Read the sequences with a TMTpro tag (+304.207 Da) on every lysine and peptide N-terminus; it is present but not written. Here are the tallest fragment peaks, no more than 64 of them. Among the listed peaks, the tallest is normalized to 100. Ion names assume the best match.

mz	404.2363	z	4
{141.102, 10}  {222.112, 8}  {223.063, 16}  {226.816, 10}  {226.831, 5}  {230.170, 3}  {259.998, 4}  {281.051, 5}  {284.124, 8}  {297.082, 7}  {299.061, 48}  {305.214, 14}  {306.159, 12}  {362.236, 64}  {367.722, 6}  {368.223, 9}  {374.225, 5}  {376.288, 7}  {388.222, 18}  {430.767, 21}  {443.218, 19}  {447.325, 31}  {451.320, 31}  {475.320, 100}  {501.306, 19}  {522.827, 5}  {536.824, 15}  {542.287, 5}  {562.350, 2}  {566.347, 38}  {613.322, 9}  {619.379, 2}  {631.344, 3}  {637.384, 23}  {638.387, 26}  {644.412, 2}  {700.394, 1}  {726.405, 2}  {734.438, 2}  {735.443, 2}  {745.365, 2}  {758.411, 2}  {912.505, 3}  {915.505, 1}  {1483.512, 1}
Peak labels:
ion	m/z
y2	306.159
y3	443.218
y3^2	222.112
y4	542.287
y5	613.322
y6	726.405
b1	362.236
b4^2	388.222
b6^2	501.306
b7^2	536.824
b4-NH3	758.411
a3	619.379
tag ion	305.214
Peptide: GREQILAVHMR (99%)
PTMs: only the fixed ones
Chemical formula: C63[13C]7H121N21[15N]2O18S
Bond coverage: 7 of 10
Observed mass: 1612.916 Da
Order not fixed by the main ion series: R2-Q4, M10-R11

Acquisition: Sample: Bdellovibrio bacteriovorus HD100. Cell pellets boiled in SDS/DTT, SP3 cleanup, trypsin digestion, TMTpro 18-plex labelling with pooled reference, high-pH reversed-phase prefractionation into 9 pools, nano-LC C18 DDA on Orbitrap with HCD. The digestion used trypsin. Acquired on Orbitrap Fusion Lumos.